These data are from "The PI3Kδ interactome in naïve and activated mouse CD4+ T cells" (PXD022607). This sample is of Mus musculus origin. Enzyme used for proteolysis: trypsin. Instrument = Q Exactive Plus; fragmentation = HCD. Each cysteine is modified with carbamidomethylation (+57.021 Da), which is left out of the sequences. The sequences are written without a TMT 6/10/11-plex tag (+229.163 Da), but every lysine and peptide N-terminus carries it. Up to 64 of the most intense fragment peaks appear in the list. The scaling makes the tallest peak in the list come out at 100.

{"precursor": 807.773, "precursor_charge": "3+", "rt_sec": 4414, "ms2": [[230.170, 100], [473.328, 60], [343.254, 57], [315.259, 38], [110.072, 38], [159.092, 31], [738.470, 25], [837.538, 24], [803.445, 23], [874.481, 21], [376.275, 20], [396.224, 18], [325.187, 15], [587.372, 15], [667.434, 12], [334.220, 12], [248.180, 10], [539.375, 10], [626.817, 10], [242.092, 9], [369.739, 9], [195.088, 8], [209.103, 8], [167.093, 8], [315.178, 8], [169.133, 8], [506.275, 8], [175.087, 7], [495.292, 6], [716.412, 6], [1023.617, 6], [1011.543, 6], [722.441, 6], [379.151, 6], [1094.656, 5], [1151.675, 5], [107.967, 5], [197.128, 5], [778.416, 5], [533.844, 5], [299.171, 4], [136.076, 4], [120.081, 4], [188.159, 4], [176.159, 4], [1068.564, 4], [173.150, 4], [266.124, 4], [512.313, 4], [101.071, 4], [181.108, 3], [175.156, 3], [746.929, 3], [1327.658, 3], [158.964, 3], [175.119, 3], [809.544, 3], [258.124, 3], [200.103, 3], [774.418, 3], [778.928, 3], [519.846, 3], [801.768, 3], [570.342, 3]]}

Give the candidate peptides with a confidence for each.
IPVQAVWAGW(+15.99)GHASENPK (strong, 90%)

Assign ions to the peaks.
y1: 376.275
y2: 473.328
y3: 587.372
y4: 716.412
y5: 803.445
y6: 874.481
y7: 1011.543
y7++: 506.275
y8: 1068.564
y10: 1327.658
b1: 343.254
b3: 539.375
b4: 667.434
b5: 738.470
b6: 837.538
b7: 1023.617
b8: 1094.656
b9: 1151.675
b12++: 774.418
y3-NH3: 570.342
y9-H2O++: 626.817
a1: 315.259
a6: 809.544
precursor-H2O+++: 801.768
internal GH-CO: 167.093
internal PV-CO: 169.133
internal HA-CO: 181.108
internal GH: 195.088
internal PV: 197.128
internal QA: 200.103
internal HA: 209.103
internal WA: 258.124
internal GHA: 266.124
internal VQA: 299.171
internal PVQ: 325.187
internal PVQA: 396.224
internal PVQAV: 495.292
imm Q: 101.071
imm H: 110.072
imm W: 159.092
cleaved tag: 230.170

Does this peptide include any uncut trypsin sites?
No.

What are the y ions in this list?
y1, y2, y3, y4, y5, y6, y7, y8 and y10.

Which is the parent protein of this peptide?
Acetyl-CoA carboxylase 1 (Acaca, Q5SWU9), residues 199 to 216 (shared; other genes: 1).

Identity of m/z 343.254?
Peak at m/z 343.254, assigned b1: the first residue (I), charge 1+.